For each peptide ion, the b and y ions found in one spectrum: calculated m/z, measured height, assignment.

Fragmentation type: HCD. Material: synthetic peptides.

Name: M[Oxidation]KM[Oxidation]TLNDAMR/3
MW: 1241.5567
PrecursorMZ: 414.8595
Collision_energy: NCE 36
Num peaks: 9
175.119 999 y1
276.138 171 b2
306.159 192 y2
377.197 504 y3
423.173 32 b3
492.223 282 y4
524.221 120 b4
606.266 384 y5
637.305 103 b5

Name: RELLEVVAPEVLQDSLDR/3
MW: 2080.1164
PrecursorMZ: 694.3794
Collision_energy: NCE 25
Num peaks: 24
175.119 76 y1
290.146 47 y2
370.719 162 b6++
403.230 48 y3
420.253 297 b7++
423.719 44 y7++
455.771 161 b8++
490.262 92 y4
586.301 999 y10++
605.289 201 y5
618.353 84 b11++
621.820 227 y11++
641.362 155 b5
733.348 340 y6
740.430 526 b6
839.499 415 b7
846.432 283 y7
910.536 738 b8
945.500 134 y8
1074.543 71 y9
1136.631 83 b10
1171.595 521 y10
1235.699 66 b11
1242.632 74 y11

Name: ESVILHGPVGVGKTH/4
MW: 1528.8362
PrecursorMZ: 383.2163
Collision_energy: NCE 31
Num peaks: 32
156.077 629 y1
217.082 21 b2
221.624 144 y4++
257.124 419 y2
265.489 7 y8+++
271.158 117 y5++
299.669 144 y6++
316.150 8 b3
330.182 464 y10+++
340.192 14 b6++
349.203 26 y7++
367.877 243 y11+++
385.219 66 y3
397.730 71 y8++
405.572 237 y12+++
417.229 52 b8++
425.247 16 b13+++
426.240 338 y9++
438.594 35 y13+++
442.241 999 y4
494.770 650 y10++
495.274 309 b10++
541.309 137 y5
551.312 146 y11++
598.331 473 y6
607.854 102 y12++
657.388 19 y13++
697.399 78 y7
794.452 92 y8
833.452 25 b8
851.473 175 y9
988.532 10 y10

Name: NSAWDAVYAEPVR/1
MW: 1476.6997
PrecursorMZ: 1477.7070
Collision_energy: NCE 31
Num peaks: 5
175.119 88 y1
371.240 361 y3
645.263 60 b6
744.331 76 b7
904.489 999 y8

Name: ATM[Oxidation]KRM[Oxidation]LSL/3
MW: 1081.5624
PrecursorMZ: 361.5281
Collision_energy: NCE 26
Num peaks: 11
132.102 999 y1
173.092 402 b2
219.134 280 y2
302.665 38 b5++
320.127 29 b3
382.228 63 y6++
432.725 270 b7++
455.746 344 y7++
476.241 472 b8++
506.270 895 y8++
763.449 74 y6

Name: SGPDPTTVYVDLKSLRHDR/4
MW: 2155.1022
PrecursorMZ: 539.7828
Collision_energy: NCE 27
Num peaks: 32
145.061 110 b2
175.119 95 y1
242.114 31 b3
342.205 67 y8+++
357.140 107 b4
380.548 16 y9+++
392.215 22 y6++
413.570 54 y10+++
427.205 9 y3
456.262 41 y7++
467.925 160 y11+++
500.948 33 y12+++
512.804 99 y8++
534.630 39 y13+++
555.241 14 b6
568.313 36 y14+++
570.318 276 y9++
577.309 12 b16+++
600.664 999 y15+++
619.852 230 y10++
639.006 158 y16+++
656.289 29 b7
671.357 171 y17+++
690.364 32 y18+++
701.383 405 y11++
750.918 103 y12++
755.357 31 b8
801.442 132 y13++
851.965 66 y14++
900.492 81 y15++
918.420 8 b9
958.005 14 y16++

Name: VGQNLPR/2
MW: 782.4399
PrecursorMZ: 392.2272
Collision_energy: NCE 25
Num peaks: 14
157.097 152 b2
175.119 58 y1
250.153 1 y4++
272.172 427 y2
285.156 73 b3
314.182 120 y5++
342.693 35 y6++
385.256 145 y3
399.199 26 b4
499.299 524 y4
512.283 23 b5
609.336 12 b6
627.357 264 y5
684.379 999 y6

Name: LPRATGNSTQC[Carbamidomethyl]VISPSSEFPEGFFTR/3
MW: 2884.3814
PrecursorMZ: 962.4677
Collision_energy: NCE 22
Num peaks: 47
175.119 39 y1
276.167 41 y2
367.245 19 b3
423.235 129 y3
427.214 140 y7++
438.282 11 b4
500.748 74 y8++
513.770 56 b10++
539.330 16 b5
593.785 346 b11++
627.325 76 y5
643.320 999 b12++
699.862 870 b13++
700.828 867 y12++
710.394 31 b7
743.378 755 b14++
744.344 624 y13++
756.367 35 y6
791.904 51 b15++
797.426 20 b8
800.886 86 y14++
835.420 74 b16++
850.420 20 y15++
853.420 616 y7
878.936 62 b17++
898.474 77 b9
930.435 61 y16++
943.457 195 b18++
994.465 20 y17++
1000.489 247 y8
1016.991 288 b19++
1026.533 108 b10
1129.531 109 y9
1130.039 29 b21++
1158.550 16 b22++
1186.563 39 b11
1216.563 86 y10
1232.084 28 b23++
1285.632 165 b12
1303.595 69 y11
1305.618 17 b24++
1398.716 262 b13
1400.648 774 y12
1485.748 220 b14
1487.680 566 y13
1600.764 162 y14
1699.833 20 y15

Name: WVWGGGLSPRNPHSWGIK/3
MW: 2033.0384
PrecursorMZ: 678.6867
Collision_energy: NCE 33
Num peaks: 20
147.113 173 y1
260.197 52 y2
286.155 216 b2
317.218 123 y3
503.298 114 y4
590.330 141 y5
596.323 44 y10++
639.839 61 y11++
696.381 31 y12++
722.865 17 b13++
724.891 31 y13++
727.389 33 y6
753.402 123 y14++
766.381 14 b14++
781.913 485 y15++
824.441 62 y7
874.953 999 y16++
924.487 121 y17++
1191.638 67 y10
1278.670 28 y11

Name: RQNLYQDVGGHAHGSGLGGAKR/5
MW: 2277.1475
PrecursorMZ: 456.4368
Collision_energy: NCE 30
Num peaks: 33
175.119 221 y1
216.140 44 y4++
244.651 114 y5++
285.167 73 b2
303.214 40 y2
329.703 44 y7++
383.207 77 y12+++
399.210 846 b3
401.730 62 y9++
402.212 94 b6++
402.215 94 y13+++
421.222 506 y14+++
431.272 88 y4
447.222 80 b12+++
454.245 236 y15+++
470.260 215 y10++
488.294 456 y5
492.587 254 y16+++
505.778 127 y11++
512.294 999 b4
535.273 55 y17+++
574.308 82 y12++
602.818 113 y13++
631.329 730 y14++
658.399 120 y7
675.357 400 b5
680.863 146 y15++
738.377 166 y16++
745.432 117 y8
802.453 177 y9
918.443 80 b7
939.512 109 y10
1010.549 46 y11

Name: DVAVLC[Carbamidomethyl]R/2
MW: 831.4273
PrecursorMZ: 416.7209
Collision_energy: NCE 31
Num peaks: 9
175.119 123 y1
215.103 297 b2
274.155 4 y4++
286.140 116 b3
335.150 64 y2
385.208 7 b4
448.234 344 y3
547.302 288 y4
618.339 999 y5

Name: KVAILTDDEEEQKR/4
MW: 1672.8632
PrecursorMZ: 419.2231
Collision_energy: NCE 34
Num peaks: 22
152.111 27 y2++
175.119 824 y1
216.140 22 y3++
228.171 60 b2
280.661 28 y4++
299.208 225 b3
303.214 292 y2
313.715 10 b6++
345.182 100 y5++
409.704 270 y6++
412.292 999 b4
431.272 377 y3
467.217 545 y7++
524.731 537 y8++
525.376 200 b5
560.315 504 y4
575.255 385 y9++
689.358 509 y5
818.400 229 y6
933.427 243 y7
1048.454 95 y8
1149.502 9 y9

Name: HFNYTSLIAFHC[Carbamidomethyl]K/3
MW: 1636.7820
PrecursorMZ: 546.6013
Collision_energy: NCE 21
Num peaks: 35
147.113 34 y1
222.605 9 y3++
285.135 91 b2
296.139 47 y4++
307.143 184 y2
331.658 187 y5++
332.148 83 b5++
375.664 42 b6++
388.200 334 y6++
399.178 23 b3
432.206 178 b7++
444.202 167 y3
444.742 122 y7++
488.258 86 y8++
488.748 324 b8++
524.267 194 b9++
538.781 27 y9++
562.241 98 b4
591.271 501 y4
597.801 15 b10++
620.313 17 y10++
662.308 999 y5
666.330 168 b11++
677.335 191 y11++
746.346 64 b12++
750.321 317 b6
750.869 255 y12++
775.392 463 y6
863.405 558 b7
888.476 69 y7
975.508 81 y8
976.489 117 b8
1047.526 35 b9
1076.556 11 y9
1194.594 25 b10

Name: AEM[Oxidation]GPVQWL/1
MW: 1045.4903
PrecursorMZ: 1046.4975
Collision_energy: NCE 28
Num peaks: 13
132.102 37 y1
201.087 25 b2
318.181 39 y2
348.122 217 b3
405.144 266 b4
446.240 225 y3
502.197 84 b5
601.265 839 b6
642.361 394 y5
699.382 361 y6
729.324 999 b7
846.418 283 y7
915.403 835 b8